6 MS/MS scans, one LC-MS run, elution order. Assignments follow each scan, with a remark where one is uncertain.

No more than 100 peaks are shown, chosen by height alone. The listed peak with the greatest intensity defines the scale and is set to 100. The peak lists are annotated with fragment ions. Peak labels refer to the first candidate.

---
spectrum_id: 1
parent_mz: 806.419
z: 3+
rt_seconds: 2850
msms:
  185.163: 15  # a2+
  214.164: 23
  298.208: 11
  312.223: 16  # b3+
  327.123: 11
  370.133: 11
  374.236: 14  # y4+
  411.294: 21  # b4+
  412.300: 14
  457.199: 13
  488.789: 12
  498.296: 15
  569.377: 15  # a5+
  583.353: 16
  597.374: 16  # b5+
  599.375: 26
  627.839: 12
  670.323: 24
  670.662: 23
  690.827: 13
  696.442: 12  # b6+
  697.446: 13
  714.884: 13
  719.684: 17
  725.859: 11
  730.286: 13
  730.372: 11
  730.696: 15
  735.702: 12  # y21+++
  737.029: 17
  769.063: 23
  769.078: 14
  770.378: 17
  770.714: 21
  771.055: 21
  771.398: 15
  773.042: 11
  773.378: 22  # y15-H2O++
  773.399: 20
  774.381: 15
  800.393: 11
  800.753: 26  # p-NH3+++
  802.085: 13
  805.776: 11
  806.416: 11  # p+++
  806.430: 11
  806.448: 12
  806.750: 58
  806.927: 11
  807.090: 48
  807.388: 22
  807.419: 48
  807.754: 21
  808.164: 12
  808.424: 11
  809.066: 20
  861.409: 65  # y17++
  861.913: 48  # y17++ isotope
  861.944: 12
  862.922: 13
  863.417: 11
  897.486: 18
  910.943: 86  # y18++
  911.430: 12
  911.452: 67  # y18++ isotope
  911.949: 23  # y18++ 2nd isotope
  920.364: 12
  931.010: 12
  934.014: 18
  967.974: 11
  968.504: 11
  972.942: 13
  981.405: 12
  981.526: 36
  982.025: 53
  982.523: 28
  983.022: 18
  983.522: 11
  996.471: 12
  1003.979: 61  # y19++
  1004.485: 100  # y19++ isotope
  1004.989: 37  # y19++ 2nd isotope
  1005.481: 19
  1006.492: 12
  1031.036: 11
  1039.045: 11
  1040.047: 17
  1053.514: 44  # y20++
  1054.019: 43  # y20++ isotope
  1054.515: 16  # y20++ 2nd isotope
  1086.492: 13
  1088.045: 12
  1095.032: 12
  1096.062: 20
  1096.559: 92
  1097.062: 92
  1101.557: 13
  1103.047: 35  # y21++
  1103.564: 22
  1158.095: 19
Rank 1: IVVVWVGTN(+0.98)NHGHTAEQVTGGIK
P(correct): 65%
Lower-ranked matches: IVVVWVGTNN(+0.98)HGHTAEQVTGGIK, 10%; none of these, 25%
The peaks do not settle the modification site.

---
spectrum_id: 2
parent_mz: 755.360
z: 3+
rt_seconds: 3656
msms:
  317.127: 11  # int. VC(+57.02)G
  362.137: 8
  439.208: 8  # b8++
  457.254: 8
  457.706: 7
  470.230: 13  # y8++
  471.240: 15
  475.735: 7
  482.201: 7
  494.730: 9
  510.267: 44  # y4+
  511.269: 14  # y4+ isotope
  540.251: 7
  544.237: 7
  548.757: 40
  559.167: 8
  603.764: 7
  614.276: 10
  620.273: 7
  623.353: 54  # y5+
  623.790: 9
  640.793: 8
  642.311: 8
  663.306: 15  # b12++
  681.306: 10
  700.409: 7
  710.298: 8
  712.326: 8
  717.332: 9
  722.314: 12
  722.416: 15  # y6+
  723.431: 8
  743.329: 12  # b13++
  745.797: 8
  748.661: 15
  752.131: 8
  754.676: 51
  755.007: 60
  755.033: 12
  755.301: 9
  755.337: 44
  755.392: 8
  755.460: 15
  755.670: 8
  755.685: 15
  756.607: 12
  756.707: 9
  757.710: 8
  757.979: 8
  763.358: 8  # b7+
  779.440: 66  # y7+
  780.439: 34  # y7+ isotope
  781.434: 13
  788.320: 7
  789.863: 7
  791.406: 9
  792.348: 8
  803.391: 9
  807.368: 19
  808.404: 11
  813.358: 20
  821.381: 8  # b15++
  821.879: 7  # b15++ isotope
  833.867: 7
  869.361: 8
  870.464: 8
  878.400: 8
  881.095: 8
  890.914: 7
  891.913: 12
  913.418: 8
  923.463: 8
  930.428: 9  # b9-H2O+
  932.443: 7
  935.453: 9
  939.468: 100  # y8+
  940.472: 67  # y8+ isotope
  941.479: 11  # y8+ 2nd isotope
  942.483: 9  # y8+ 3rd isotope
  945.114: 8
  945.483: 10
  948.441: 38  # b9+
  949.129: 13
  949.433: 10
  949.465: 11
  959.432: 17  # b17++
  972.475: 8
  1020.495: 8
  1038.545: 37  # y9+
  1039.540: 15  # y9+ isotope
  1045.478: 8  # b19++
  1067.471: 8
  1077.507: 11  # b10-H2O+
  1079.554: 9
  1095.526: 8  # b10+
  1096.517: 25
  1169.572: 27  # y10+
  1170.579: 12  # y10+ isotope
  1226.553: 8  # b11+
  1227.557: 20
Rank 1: Q(+0.98)YKPSASNAFMVC(+57.02)GVLYATR
P(correct): 70%
Lower-ranked matches: QYKPSASN(+0.98)AFMVC(+57.02)GVLYATR, 25%
The peaks do not settle the modification site.
Protein: Olfactomedin-4 (OLFM4, Q6UX06)

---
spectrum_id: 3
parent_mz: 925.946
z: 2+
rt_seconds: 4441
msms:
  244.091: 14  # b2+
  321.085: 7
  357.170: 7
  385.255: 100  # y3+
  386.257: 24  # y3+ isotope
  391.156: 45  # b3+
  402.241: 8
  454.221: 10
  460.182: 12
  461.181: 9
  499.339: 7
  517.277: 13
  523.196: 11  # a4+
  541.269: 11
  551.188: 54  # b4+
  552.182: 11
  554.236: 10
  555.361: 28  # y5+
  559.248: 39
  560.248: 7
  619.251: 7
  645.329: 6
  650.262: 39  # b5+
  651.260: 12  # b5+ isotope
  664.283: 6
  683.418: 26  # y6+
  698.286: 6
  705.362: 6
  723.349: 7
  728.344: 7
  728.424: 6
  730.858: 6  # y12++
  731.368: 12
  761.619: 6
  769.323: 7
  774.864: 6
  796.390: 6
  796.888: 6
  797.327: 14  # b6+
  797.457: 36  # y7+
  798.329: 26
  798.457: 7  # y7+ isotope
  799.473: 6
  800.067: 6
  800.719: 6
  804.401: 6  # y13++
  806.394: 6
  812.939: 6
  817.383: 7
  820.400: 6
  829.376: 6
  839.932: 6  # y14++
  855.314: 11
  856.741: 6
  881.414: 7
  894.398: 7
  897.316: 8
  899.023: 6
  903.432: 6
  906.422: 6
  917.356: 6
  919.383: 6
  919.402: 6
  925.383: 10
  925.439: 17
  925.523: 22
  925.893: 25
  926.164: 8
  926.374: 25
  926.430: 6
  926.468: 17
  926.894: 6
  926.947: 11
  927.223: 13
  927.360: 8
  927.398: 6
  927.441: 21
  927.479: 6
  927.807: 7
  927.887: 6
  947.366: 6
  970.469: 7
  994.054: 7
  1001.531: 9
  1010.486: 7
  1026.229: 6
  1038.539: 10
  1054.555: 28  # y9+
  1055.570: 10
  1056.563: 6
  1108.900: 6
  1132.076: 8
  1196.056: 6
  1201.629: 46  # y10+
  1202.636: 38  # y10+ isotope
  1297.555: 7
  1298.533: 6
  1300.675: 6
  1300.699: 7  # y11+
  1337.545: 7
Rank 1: (+57.02)-DAFC(+57.02)VFEQNQGLPLR
P(correct): 90%
PTMs: carbamidomethylation on the N-terminus and carbamidomethylation on C4 | Elemental formula: C81H123N23O25S | Calculated mass: 1849.8781 Da | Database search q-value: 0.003 | Protein: Amine oxidase [copper-containing] 3 (AOC3, Q16853) | Residues the ladder does not order: E7-Q8, G11-L12, P13-R15

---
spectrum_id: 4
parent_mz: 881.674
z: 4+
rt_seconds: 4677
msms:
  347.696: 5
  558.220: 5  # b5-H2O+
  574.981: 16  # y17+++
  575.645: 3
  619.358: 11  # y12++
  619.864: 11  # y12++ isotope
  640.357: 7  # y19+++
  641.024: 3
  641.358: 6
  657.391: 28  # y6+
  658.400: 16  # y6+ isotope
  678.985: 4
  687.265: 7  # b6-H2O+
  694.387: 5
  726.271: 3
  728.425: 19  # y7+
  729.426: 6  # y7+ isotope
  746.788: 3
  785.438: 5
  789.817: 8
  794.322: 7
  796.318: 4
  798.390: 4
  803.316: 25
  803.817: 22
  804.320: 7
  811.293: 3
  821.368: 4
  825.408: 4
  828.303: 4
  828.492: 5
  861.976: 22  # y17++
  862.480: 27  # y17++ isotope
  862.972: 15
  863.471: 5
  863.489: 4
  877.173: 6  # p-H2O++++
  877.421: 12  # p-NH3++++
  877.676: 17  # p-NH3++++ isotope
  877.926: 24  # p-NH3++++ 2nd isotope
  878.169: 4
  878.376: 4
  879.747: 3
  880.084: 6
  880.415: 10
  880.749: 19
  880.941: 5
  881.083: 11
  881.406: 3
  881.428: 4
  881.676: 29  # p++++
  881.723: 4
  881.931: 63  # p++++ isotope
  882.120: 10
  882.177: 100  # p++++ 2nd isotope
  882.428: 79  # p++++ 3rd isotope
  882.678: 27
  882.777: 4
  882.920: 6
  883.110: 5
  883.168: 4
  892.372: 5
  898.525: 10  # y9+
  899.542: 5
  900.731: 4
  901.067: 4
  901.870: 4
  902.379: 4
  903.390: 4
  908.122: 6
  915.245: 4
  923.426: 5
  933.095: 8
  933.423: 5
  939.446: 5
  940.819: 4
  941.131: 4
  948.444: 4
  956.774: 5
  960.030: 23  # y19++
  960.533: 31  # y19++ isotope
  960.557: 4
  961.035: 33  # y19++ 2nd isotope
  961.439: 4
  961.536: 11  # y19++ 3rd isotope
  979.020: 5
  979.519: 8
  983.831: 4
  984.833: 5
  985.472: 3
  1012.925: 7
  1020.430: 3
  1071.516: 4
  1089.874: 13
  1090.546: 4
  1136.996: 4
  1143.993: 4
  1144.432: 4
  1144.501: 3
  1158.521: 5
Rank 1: EEGPYEVEVTYDGVPVPGSPFPLEAVAPTKPSK, carrying a calcium ion in place of two protons (+37.947 Da) at an undetermined site
P(correct): 40%
Lower-ranked matches: none of these, 60%

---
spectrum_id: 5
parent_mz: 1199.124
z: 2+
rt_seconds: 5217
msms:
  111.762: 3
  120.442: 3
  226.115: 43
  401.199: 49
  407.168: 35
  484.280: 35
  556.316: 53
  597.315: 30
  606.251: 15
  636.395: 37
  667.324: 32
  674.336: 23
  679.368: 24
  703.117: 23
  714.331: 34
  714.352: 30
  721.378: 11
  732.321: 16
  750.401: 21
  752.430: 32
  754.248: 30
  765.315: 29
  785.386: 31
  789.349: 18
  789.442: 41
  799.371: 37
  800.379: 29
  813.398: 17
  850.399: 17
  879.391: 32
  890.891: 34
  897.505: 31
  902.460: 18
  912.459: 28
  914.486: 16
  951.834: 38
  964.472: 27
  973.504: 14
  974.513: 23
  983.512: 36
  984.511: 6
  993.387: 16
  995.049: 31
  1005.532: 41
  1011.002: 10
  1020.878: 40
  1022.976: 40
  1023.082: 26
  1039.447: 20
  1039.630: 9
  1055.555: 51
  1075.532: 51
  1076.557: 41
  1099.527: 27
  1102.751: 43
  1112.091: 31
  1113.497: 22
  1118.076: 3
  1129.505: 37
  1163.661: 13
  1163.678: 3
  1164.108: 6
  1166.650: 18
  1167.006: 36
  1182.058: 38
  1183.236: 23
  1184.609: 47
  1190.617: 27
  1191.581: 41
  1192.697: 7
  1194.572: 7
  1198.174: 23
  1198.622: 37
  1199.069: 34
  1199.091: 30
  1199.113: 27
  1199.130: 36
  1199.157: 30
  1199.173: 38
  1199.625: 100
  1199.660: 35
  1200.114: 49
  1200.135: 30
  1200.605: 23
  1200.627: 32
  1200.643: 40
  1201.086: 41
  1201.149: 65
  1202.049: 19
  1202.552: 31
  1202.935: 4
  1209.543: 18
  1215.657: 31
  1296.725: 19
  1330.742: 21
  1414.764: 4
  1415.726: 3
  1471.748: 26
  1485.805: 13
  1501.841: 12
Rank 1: no confident match

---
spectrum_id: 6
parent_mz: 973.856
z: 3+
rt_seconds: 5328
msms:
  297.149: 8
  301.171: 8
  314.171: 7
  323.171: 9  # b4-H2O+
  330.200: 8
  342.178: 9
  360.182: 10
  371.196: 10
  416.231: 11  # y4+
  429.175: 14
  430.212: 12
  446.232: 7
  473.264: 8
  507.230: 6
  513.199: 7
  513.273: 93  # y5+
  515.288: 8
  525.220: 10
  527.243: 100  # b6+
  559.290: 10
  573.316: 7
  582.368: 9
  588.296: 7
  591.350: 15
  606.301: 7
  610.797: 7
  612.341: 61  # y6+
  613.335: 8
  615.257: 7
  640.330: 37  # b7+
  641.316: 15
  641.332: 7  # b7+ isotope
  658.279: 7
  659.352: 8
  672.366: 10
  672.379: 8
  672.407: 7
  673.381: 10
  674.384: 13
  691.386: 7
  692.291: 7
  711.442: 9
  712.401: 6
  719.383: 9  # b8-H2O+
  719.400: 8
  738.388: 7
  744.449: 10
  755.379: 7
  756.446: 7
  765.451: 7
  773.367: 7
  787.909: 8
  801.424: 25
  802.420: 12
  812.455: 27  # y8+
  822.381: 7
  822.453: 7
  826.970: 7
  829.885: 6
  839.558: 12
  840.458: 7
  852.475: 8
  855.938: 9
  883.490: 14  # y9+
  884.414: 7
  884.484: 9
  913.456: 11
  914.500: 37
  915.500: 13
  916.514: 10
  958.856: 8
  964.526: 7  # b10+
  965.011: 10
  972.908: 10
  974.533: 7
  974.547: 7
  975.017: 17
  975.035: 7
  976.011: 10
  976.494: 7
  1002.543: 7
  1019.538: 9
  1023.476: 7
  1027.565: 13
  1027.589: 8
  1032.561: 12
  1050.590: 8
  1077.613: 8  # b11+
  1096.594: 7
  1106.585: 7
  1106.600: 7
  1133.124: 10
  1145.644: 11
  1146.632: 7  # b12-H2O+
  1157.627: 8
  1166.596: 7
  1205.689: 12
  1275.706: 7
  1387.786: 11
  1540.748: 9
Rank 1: (+26.02)-VGSAADIPINISETDLSLLTATVVPPSGR
P(correct): 40%
Lower-ranked matches: none of these, 60%

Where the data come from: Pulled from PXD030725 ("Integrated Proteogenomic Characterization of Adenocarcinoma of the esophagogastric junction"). Sampled organism(s): Homo sapiens. The sample: material: esophagogastric junction tissue. Proteins were proteolysed with trypsin. Note that the instrument was autoflex.